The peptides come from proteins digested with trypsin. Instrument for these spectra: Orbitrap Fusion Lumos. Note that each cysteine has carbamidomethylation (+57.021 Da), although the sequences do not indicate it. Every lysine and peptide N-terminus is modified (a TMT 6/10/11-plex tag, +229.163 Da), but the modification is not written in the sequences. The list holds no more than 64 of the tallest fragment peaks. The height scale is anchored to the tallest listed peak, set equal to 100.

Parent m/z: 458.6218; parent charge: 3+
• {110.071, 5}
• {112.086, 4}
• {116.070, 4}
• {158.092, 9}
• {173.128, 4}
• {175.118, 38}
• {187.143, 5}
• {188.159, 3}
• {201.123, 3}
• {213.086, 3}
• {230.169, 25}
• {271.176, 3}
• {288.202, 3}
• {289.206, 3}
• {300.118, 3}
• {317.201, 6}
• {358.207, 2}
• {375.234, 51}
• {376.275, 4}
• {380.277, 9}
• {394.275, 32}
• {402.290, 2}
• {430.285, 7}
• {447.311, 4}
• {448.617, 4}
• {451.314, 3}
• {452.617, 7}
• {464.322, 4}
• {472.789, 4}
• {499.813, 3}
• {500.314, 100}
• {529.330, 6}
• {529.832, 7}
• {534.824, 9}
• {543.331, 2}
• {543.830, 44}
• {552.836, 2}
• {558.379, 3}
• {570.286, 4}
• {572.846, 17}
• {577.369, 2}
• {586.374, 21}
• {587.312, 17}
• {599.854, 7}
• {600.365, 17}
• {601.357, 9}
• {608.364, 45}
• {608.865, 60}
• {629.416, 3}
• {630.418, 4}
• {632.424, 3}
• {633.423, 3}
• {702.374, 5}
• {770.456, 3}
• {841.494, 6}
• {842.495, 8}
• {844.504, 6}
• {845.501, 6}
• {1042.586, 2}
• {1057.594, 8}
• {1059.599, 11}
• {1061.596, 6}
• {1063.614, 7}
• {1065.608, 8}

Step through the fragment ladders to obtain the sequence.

Precursor record: m/z 458.6218 | charge 3+ | neutral mass 1372.844 Da.

y series read C-terminus first; origin at water plus a proton (19.018):
y1 175.118: +156.100 = R
y2 288.202: +113.084 = L/I
y3 375.234: +87.032 = S
y5 587.312: +212.078 = a gap that may be D + P (this step gives no order)
The gap from the last y ion to the whole peptide (MH+) is 786.54, which corresponds to a stretch of undetermined residues

Here is the b series, read from the N-terminus and starting from a proton (1.007):
b1 317.201: +316.194 = S with the terminal +229.16
b2 430.285: +113.084 = L/I

Across the two ladders, b 430.285 to the complement of y 587.312: 357.26 = K(+229.16)

Reading, N- to C-terminus: SLK[212.078]SLR (unresolved stretches are given as masses). L stands for leucine or isoleucine, which have the same mass.

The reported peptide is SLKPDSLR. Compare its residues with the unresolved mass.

PD accounts for the 212.078 gap (calc. 212.080).
Calculated mass 1372.844 Da; observed 1372.844 Da.

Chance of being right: 0.99
Peak identities:
112.086  R-17 immonium
158.092  y1-17
173.128  internal SL-28
175.118  y1
201.123  internal SL
213.086  internal PD
230.169  whole tag
271.176  y2-17
288.202  y2
289.206  a1
300.118  internal PDS
317.201  b1
358.207  y3-17
375.234  y3
394.275  b3^2
402.290  a2
430.285  b2
452.617  p-18^3
472.789  y6^2
500.314  b5^2
529.330  y7^2
534.824  b6-18^2
543.830  b6^2
570.286  y5-17
587.312  y5